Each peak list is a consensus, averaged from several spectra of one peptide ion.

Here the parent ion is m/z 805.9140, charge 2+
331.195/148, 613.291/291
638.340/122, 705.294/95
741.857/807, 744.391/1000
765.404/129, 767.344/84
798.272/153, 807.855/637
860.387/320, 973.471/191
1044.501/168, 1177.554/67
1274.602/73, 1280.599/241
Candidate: KHAVMAIGVDEEPSK
ID confidence: high, 90%
Formula: C69H115N19O23S
Bonds covered: 6 of 14
Residues whose order the peaks leave open: H2-A3, V4-M5, G8-E12, P13-K15
Peak assignments:
- y3, 331.195
- y8, 860.387
- y9, 973.471
- y10, 1044.501
- y12, 1274.602
- y14++, 741.857
- b6, 638.340
- b12, 1280.599

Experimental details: Origin (species): Zea mays. Fragmentation was done with CID.